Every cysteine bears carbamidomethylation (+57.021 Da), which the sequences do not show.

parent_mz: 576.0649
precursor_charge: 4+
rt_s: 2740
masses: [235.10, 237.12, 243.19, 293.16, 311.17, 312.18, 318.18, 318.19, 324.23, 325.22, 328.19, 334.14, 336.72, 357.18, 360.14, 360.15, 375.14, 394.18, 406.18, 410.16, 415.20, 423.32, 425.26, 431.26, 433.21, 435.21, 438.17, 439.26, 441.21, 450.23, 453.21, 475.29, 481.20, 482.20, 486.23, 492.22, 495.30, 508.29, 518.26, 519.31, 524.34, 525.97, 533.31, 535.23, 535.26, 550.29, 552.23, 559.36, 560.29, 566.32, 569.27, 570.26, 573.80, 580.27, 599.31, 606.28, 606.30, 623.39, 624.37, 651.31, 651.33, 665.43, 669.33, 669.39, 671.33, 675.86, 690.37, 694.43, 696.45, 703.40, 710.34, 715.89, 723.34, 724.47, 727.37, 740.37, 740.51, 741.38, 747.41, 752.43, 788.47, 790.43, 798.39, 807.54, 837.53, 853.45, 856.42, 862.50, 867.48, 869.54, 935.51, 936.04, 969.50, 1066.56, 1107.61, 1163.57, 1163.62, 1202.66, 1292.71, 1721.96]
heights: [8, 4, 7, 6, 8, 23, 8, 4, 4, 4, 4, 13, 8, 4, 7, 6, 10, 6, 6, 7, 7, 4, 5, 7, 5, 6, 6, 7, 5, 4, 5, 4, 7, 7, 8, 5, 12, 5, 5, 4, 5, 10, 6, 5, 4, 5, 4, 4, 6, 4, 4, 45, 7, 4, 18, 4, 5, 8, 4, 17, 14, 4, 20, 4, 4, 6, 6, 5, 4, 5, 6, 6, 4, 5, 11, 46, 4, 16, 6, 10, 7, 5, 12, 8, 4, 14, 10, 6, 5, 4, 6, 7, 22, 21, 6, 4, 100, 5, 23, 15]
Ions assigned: 312.18 y2 +HR, 570.26 y4 +EE, 669.33 y5 +V, 740.37 y6 +A, 853.45 y7 +L, 1066.56 y10 +GGV, 1163.62 y11 +P, 752.43 y14^2 +VLK, 1721.96 y16 +FA, 318.18 b3 +VFA, 433.21 b4 +D, 580.27 b5 +F, 798.39 b7 +FA, 1292.71 b12, 651.33 y5-H2O, 723.34 y6-NH3, 935.51 y8-NH3, 573.80 y11-NH3^2, 415.20 b4-H2O, 715.89 b14-H2O^2, 311.17 internal PGGV, 334.14 internal FAD, 431.26 internal FAVL
Assignment: VFADFFAVLKPGGVLAVEEHR [confident]
Mods: none; Formula: C109H165N27O28; Mass error: -0.5 ppm; Matched intensity: 46%; Taxon: Caulobacter vibrioides; Residues whose order the peaks leave open: V1-A3, F6-A7, V8-K10, G13-V14, H20-R21

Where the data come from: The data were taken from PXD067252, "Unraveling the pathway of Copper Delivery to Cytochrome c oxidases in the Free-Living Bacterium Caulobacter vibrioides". This sample is of Caulobacter vibrioides NA1000 origin. Sample details: strain: NA1000; material: whole cells. Protease used: trypsin. The mass spectrometer was timsTOF Pro.